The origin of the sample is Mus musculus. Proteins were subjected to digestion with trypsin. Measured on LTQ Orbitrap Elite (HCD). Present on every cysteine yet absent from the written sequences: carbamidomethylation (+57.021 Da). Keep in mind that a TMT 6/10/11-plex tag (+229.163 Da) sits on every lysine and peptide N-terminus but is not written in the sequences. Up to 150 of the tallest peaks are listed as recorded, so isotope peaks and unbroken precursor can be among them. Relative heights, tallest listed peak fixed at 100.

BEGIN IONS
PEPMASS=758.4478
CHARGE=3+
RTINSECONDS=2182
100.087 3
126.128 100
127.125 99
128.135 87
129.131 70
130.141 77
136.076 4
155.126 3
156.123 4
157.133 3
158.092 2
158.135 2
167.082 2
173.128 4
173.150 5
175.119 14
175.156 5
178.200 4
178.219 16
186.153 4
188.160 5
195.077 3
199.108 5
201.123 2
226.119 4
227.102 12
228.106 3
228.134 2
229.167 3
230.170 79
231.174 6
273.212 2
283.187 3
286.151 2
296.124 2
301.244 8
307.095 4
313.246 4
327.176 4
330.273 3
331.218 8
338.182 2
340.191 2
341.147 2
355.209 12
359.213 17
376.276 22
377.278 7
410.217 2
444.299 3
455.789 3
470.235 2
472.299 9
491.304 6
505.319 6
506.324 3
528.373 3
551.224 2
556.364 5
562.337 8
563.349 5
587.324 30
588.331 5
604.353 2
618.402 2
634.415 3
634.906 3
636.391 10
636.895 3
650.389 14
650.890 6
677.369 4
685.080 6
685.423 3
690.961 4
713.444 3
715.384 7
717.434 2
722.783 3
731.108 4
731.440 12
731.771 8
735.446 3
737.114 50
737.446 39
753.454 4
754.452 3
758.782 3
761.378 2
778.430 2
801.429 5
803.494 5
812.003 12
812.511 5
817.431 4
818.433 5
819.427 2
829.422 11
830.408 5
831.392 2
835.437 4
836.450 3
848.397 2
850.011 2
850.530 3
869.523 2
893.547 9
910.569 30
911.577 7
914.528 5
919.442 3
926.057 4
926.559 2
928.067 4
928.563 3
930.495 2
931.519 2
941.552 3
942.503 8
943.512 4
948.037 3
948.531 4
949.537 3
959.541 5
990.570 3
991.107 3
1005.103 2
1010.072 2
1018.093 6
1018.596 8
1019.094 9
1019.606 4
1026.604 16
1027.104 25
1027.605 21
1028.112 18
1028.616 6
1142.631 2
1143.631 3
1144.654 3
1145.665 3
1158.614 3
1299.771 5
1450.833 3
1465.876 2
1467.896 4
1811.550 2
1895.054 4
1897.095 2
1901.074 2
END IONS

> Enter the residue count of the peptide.
13 residues.

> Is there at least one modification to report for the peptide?
Yes, oxidation on M12.

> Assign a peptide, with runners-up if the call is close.
#1 ELDQNLKPTKPM(+15.99)R: high

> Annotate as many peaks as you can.
tag reporter (126.128), tag reporter (127.125), tag reporter (128.135), intact tag (230.170), tag reporter (130.141), tag reporter (129.131), precursor-CH4SO^3 (737.114), precursor-CH4SO^3 M+1 (737.446), y6-CH4SO (910.569), b3 (587.324), b1 (359.213), y1 (175.119), b7^2 (650.389), y3-CH4SO (355.209), b5 (829.422), b2 (472.299), a1 (331.218), b6 (942.503), b4 (715.384), y6-CH4SO M+1 (911.577), intact tag M+1 (231.174), b7^2 M+1 (650.890), a5 (801.429), b3 M+1 (588.331), b7 (1299.771), b10^2 (928.067), b6 M+1 (943.512), b10^2 M+1 (928.563), a2 (444.299), y1-NH3 (158.092), y12-H2O (1897.095)

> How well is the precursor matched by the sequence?
theoretical_mz=758.4467; error=+1.5 ppm.

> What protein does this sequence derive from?
Phosphoglycerate mutase 2 (Pgam2, O70250), residues 219 to 231.

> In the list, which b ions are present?
b1, b2, b3, b4, b5, b6, b7 and b10.